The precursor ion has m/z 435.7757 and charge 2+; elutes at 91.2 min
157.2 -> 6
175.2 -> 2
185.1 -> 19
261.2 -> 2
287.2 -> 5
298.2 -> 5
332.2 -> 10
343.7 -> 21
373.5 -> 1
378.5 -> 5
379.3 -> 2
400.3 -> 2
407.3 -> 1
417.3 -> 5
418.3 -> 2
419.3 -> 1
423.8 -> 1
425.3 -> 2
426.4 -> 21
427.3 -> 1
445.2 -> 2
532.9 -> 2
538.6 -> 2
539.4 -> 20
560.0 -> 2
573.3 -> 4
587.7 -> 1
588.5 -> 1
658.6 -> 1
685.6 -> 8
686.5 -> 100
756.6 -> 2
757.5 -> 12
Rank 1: IAFLQLR[Label:13C(6)15N(4)] - confident, 99%
Mods: a heavy SILAC label on R7
Formula: C35[13C]6H69N7[15N]4O9
Calculated monoisotopic mass: 869.5362 Da
Precursor mass error: +0.7 ppm
Share of listed intensity explained: 83%
Bond coverage: 5 of 6
Protein match: Asparagine--tRNA ligase (asnS, A6QH05)
Organism: Staphylococcus aureus
Precursor neutral mass: 869.537 Da
Stretches of unproven order: L6-R7
What each peak is: 157.2: a2, 185.1: y1 or b2, 298.2: y2, 332.2: b3, 343.7: y5++, 417.3: a4, 426.4: y3, 539.4: y4, 573.3: b5, 686.5: y5 or b6, 757.5: y6

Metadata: The sample was prepared from Staphylococcus aureus subsp. aureus str. Newman. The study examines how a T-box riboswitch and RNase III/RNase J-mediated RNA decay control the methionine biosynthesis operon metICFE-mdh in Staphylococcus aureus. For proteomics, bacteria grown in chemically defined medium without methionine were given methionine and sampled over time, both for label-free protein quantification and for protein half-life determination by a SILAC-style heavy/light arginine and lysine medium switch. Digestion was done with trypsin. Method used for fragmentation: CID. MS2 resolution: low (0.5 m/z tolerance).